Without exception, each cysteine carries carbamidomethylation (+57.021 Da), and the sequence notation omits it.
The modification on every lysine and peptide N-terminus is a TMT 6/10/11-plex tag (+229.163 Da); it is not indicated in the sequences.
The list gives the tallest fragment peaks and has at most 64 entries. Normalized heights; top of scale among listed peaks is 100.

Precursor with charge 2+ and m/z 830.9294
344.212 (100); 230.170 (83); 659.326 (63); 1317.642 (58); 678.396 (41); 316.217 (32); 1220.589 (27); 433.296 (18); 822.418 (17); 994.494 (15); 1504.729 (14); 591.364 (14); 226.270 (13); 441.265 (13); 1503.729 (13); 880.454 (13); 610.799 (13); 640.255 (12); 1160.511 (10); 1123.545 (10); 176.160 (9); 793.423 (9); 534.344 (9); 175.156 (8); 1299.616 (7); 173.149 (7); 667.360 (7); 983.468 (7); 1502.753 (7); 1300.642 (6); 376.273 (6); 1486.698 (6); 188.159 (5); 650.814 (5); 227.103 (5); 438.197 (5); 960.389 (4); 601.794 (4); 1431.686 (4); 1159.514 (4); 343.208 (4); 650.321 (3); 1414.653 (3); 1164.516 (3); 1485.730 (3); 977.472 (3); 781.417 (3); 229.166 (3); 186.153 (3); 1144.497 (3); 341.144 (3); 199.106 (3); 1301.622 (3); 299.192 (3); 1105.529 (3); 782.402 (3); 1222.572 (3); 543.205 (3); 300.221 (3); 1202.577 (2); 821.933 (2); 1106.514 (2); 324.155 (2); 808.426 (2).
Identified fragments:
mz,ion
376.273,y1+
433.296,y2+
534.344,y3+
591.364,y4+
678.396,y5+
793.423,y6+
880.454,y7+
994.494,y8+
1123.545,y9+
1220.589,y10+
610.799,y10++
1317.642,y11+
659.326,y11++
344.212,b1+
441.265,b2+
667.360,b4+
983.468,b7+
977.472,y8-NH3+
1105.529,y9-H2O+
1106.514,y9-NH3+
1202.577,y10-H2O+
601.794,y10-H2O++
650.321,y11-H2O++
650.814,y11-NH3++
316.217,a1+
822.418,precursor-NH3++
199.106,internal PE-CO
227.103,internal PE
324.155,internal PPE
341.144,internal PEN
438.197,internal PPEN
543.205,internal PENSD
640.255,internal PPENSD
230.170,tag ion
Top hit: NPPENSDSGTGK (almost certain)
Mods: only the fixed ones
Calculated mass: 1659.8470 Da
Precursor error: -1.6 ppm
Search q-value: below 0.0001
From protein: Eukaryotic translation initiation factor 5 (EIF5, P55010)
Residues: 144-155
Taxon: Homo sapiens
Observed mass: 1659.844 Da
Residues the ladder does not order: none

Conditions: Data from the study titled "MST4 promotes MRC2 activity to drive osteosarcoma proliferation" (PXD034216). Sample: Homo sapiens. The study examines how the kinase MST4 drives osteosarcoma cell proliferation. SaOS-2 osteosarcoma cells overexpressing MST4 were compared with empty-vector control cells (three dish replicates each) by TMT-labelled quantitative proteomics, with follow-up PRM validation and siRNA knockdown of candidate proteins. Conditions of this sample: strain: SaOS-2; material: osteosarcoma cells; tmt mix: MST4 overexpression and empty vector control, three replicates each. The peptides come from proteins digested with trypsin. Recorded with HCD fragmentation (instrument: Orbitrap Fusion).